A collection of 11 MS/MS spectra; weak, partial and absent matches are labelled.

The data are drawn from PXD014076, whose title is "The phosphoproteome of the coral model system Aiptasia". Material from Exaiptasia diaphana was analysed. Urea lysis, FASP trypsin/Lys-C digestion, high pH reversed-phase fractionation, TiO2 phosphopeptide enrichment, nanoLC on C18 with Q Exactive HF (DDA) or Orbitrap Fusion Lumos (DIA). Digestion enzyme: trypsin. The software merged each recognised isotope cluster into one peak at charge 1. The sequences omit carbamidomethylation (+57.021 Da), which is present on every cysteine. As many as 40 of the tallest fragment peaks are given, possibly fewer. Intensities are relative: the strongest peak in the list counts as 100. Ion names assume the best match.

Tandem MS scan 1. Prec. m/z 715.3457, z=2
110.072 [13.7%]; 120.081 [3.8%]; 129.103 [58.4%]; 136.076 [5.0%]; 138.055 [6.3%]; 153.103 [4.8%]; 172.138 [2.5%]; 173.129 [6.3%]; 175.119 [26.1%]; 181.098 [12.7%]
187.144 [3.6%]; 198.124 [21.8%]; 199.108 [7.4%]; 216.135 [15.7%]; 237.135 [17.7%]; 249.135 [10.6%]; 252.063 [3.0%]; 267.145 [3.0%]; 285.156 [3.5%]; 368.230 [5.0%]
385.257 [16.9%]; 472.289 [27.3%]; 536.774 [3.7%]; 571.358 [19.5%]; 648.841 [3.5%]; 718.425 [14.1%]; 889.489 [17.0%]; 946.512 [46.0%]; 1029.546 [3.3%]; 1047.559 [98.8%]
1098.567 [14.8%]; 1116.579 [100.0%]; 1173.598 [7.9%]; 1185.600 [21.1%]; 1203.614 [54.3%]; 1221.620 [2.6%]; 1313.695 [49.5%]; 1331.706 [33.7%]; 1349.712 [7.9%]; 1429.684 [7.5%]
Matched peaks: 175.119 y1+, 385.257 y3+, 472.289 y4+, 571.358 y5+, 718.425 y6+, 889.489 y8+, 946.512 y9+, 1047.559 y10+, 216.135 b2+, 368.230 y3-NH3+, 1029.546 y10-H2O+, 1116.579 y11-H3PO4+, 1203.614 y12-H3PO4+, 198.124 b2-H2O+, 199.108 b2-NH3+, 285.156 b3-H3PO4+, 1429.684 parent+, 120.081 immonium F
Sequence: KSS[Phospho]TGGNFVSPLR
P(correct): 0.95
Calculated monoisotopic mass: 1428.6762 Da; Organism: Exaiptasia diaphana

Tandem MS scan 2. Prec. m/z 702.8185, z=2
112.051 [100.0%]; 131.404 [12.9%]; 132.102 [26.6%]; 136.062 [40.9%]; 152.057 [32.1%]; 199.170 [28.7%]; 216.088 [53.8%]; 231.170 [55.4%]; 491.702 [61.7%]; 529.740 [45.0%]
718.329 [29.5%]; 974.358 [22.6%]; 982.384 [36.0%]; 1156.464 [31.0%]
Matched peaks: 132.102 y1+, 231.170 y2+, 974.358 b9+, 1156.464 b11-H2O+
Sequence: SSPS[Phospho]PPPEDVTVI
P(correct): 0.55
Other possibilities: SS[Phospho]PSPPPEDVTVI, probability 0.25; S[Phospho]SPSPPPEDVTVI, probability 0.05
Positional isomers that this scan does not fully resolve.
Organism: Exaiptasia diaphana

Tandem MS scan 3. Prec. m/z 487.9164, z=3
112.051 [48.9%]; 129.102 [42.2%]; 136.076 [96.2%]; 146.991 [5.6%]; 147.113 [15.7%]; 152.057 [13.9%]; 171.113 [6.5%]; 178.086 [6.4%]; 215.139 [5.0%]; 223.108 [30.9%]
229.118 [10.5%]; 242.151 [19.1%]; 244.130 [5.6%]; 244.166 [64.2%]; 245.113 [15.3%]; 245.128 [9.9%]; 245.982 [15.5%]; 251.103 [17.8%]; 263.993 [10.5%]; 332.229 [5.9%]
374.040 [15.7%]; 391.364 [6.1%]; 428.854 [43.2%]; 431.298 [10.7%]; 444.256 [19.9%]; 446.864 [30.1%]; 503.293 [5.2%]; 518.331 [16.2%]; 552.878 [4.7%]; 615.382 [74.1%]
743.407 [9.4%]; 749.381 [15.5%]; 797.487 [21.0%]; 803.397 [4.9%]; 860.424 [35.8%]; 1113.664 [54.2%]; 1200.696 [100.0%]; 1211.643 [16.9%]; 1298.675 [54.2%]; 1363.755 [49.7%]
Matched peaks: 147.113 y1+, 332.229 y3+, 431.298 y4+, 518.331 y5+, 615.382 y6+, 1211.643 y11+, 1298.675 y12+, 251.103 b2+, 129.102 y1-H2O+, 797.487 y8-H3PO4+, 1113.664 y11-H3PO4+, 1200.696 y12-H3PO4+, 749.381 b7-H3PO4+, 223.108 a2+, 244.130 int(SVG), 136.076 immonium Y
Sequence: YSSTKS[Phospho]LPSVGKK
P(correct): 0.85
Other possibilities: YSST[Phospho]KSLPSVGKK, probability 0.05; YSS[Phospho]TKSLPSVGKK, probability 0.05
Positional isomers that this scan does not fully resolve.
Calculated monoisotopic mass: 1460.7276 Da; Organism: Exaiptasia diaphana

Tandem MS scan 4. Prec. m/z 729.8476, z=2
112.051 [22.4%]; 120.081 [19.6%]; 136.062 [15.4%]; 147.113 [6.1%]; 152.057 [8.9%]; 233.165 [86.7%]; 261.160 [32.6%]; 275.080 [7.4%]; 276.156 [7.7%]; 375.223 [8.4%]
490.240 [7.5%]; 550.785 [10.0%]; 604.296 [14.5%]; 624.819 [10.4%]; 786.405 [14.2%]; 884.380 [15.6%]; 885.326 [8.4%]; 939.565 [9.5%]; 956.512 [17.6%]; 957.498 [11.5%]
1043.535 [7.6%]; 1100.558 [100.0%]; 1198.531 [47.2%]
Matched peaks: 147.113 y1+, 276.156 y2+, 375.223 y3+, 604.296 y5+, 884.380 y7+, 1198.531 y11+, 261.160 b2+, 786.405 y7-H3PO4+, 956.512 y9-H3PO4+, 1043.535 y10-H3PO4+, 1100.558 y11-H3PO4+, 550.785 y11-H3PO4++, 233.165 a2+, 120.081 immonium F
Sequence: LFGSGLS[Phospho]INDVEK
P(correct): 0.99
Calculated monoisotopic mass: 1457.6803 Da; Organism: Exaiptasia diaphana

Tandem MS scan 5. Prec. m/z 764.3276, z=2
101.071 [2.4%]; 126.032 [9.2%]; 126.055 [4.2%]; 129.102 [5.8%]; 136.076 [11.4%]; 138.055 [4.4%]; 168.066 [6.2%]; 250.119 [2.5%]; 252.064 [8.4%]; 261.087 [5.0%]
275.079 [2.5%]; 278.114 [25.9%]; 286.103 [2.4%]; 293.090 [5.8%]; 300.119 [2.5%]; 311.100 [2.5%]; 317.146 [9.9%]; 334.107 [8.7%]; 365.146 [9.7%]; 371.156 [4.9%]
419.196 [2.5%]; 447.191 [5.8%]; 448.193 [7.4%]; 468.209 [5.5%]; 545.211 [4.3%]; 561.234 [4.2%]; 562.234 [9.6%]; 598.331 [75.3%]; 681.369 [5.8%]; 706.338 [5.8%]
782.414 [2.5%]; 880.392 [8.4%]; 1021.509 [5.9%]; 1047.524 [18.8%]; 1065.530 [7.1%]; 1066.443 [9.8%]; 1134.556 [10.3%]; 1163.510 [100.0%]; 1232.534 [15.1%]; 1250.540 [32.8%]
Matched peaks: 598.331 y5+, 880.392 y7+, 1163.510 y10+, 1250.540 y11+, 278.114 b2+, 365.146 b3+, 681.369 y6-H3PO4+, 782.414 y7-H3PO4+, 1065.530 y10-H3PO4+, 1232.534 y11-H2O+, 261.087 b2-NH3+, 250.119 a2+, 371.156 int(SPGE), 101.071 immonium Q, 136.076 immonium Y
Sequence: YNSPGETT[Phospho]PPTQR
P(correct): 0.95
Calculated monoisotopic mass: 1526.6403 Da; Organism: Exaiptasia diaphana

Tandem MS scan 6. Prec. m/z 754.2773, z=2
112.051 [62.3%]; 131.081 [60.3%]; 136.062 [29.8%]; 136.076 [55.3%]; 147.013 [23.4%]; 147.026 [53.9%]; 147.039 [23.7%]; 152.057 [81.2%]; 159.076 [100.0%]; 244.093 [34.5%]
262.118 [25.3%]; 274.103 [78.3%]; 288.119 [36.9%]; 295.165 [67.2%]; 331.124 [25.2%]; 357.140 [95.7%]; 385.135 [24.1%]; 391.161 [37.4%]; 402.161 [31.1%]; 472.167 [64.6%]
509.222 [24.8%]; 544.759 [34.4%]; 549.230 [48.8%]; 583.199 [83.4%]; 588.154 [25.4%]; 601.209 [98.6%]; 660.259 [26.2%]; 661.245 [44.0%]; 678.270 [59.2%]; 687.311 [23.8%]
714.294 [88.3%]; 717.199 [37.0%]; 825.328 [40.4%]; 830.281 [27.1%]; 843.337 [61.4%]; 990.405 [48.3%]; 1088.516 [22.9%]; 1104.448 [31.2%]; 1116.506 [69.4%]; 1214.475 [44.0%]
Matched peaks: 588.154 y5+, 717.199 y6+, 830.281 y7+, 159.076 b2+, 288.119 b3+, 402.161 b4+, 549.230 b5+, 678.270 b6+, 274.103 y3-H3PO4+, 385.135 b4-NH3+, 660.259 b6-H2O+, 661.245 b6-NH3+, 131.081 a2+, 391.161 int(ENF)
Sequence: SAENFEIEDTS[Phospho]DA
P(correct): 0.90
Other possibilities: SAENFEIEDT[Phospho]SDA, probability 0.05
Positional isomers that this scan does not fully resolve.
Calculated monoisotopic mass: 1506.5399 Da

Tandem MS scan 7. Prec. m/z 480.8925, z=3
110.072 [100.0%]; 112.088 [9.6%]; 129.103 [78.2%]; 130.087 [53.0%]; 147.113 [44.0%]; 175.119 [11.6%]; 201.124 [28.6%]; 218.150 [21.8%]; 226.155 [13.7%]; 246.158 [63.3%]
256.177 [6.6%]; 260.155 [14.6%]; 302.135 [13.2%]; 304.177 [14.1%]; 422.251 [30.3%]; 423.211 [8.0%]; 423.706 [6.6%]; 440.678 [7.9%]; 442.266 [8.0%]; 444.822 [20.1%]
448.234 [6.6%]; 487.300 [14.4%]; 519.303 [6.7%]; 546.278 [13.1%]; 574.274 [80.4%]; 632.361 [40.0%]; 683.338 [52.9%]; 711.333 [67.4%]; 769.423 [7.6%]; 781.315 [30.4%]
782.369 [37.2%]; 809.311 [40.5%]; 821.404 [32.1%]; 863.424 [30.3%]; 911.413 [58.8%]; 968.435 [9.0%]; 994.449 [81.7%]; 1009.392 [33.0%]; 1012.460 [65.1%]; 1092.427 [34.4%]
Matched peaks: 147.113 y1+, 218.150 y2+, 632.361 y6+, 769.423 y7+, 304.177 b2+, 448.234 b4+, 809.311 b7+, 440.678 b8++, 1009.392 b9+, 129.103 y1-H2O+, 130.087 y1-NH3+, 201.124 y2-NH3+, 574.274 b6-H3PO4+, 711.333 b7-H3PO4+, 782.369 b8-H3PO4+, 911.413 b9-H3PO4+, 1012.460 b10-H3PO4+, 1092.427 b10-H2O+, 781.315 a7+, 302.135 int(AET), 110.072 immonium H, 112.088 immonium R-NH3
Sequence: RFSGS[Phospho]GHAETLAK
P(correct): 0.80
Other possibilities: RFS[Phospho]GSGHAETLAK, probability 0.20
Positional isomers that this scan does not fully resolve.

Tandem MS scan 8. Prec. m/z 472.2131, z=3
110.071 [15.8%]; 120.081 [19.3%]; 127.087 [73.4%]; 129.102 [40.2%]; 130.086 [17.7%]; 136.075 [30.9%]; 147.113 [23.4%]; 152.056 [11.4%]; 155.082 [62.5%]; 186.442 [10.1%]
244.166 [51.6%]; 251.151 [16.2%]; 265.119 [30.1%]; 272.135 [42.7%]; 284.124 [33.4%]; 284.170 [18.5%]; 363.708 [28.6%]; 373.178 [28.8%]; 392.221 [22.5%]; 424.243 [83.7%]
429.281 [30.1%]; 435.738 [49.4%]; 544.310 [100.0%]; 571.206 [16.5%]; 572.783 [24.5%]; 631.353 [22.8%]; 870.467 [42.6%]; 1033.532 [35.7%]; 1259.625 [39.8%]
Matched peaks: 147.113 y1+, 244.166 y2+, 429.281 y4+, 544.310 y5+, 155.082 b2+, 284.124 b3+, 129.102 y1-H2O+, 130.086 y1-NH3+, 363.708 y7-H3PO4++, 392.221 y8-H3PO4++, 870.467 y9-H3PO4+, 435.738 y9-H3PO4++, 1033.532 y10-H3PO4+, 1259.625 y12-H3PO4+, 127.087 a2+, 136.075 immonium Y
Sequence: GPEYSGS[Phospho]IDGKPK
P(correct): 0.98
Calculated monoisotopic mass: 1413.6177 Da; Organism: Exaiptasia diaphana

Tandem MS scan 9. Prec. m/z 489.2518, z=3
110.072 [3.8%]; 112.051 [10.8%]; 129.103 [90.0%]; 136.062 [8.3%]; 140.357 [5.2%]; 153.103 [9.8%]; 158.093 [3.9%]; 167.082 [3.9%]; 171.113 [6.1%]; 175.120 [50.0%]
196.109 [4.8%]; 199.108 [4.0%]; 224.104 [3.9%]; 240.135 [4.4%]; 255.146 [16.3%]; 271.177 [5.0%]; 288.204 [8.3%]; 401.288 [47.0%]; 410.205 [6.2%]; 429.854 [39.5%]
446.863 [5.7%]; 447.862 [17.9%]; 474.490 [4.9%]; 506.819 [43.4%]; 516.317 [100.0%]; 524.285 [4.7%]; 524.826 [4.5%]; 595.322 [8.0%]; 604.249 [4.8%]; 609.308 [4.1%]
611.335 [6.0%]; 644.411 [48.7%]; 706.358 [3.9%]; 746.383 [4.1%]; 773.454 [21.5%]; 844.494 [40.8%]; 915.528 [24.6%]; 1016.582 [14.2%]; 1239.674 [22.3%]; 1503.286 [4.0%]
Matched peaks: 175.120 y1+, 288.204 y2+, 401.288 y3+, 516.317 y4+, 644.411 y5+, 773.454 y6+, 844.494 y7+, 915.528 y8+, 1016.582 y9+, 158.093 y1-NH3+, 271.177 y2-NH3+, 1239.674 y12-H3PO4+, 255.146 b3-H3PO4+, 524.285 b6-H3PO4+, 604.249 b6-H2O+, 595.322 b7-H3PO4+, 171.113 int(PT-CO), 199.108 int(PT)
Sequence: KGS[Phospho]PTAAEKDILR
P(correct): 0.99
Calculated monoisotopic mass: 1464.7338 Da; Organism: Exaiptasia diaphana

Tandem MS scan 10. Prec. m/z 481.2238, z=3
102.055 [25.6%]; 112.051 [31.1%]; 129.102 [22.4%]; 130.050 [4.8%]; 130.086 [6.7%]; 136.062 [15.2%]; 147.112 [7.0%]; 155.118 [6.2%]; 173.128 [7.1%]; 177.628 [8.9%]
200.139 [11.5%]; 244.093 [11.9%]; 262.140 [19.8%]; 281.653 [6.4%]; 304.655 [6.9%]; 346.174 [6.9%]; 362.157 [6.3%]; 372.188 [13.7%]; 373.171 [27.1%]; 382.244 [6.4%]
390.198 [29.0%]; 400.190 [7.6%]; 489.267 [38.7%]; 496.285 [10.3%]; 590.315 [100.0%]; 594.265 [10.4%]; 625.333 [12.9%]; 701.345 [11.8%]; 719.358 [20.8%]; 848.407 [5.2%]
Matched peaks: 147.112 y1+, 262.140 y2+, 390.198 y3+, 489.267 y4+, 590.315 y5+, 719.358 y6+, 848.407 y7+, 200.139 b2+, 594.265 b5+, 362.157 b6++, 129.102 y1-H2O+, 130.086 y1-NH3+, 372.188 y3-H2O+, 373.171 y3-NH3+, 701.345 y6-H2O+, 382.244 b4-H3PO4+, 496.285 b5-H3PO4+, 625.333 b6-H3PO4+, 244.093 int(NE), 102.055 immonium E
Sequence: AKS[Phospho]INEETVQDK
P(correct): 0.99
Calculated monoisotopic mass: 1440.6498 Da

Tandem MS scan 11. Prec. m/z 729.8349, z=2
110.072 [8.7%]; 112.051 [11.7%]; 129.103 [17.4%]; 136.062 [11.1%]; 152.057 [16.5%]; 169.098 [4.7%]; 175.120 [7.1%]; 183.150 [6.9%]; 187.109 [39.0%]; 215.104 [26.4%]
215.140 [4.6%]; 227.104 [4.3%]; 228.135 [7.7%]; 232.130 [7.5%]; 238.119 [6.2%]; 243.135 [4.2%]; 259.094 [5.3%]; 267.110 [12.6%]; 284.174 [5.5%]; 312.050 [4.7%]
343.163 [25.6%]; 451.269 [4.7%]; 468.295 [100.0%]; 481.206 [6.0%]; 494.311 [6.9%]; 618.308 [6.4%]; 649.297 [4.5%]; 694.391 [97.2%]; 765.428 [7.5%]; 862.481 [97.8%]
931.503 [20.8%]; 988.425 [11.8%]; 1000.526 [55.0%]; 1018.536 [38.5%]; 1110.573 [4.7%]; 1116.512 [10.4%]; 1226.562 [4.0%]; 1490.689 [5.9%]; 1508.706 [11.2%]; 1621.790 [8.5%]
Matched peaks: 175.120 y1+, 468.295 y4+, 694.391 y6+, 765.428 y7+, 862.481 y8+, 1116.512 y10+, 215.104 b2+, 343.163 b3+, 451.269 y4-NH3+, 931.503 y9-H3PO4+, 1018.536 y10-H3PO4+, 1226.562 y11-H2O+, 187.109 a2+, 169.098 int(PA), 227.104 int(PE), 228.135 int(VQ)
Sequence: DVQSS[Phospho]PAPEPPVR
P(correct): 0.98
Calculated monoisotopic mass: 1457.6552 Da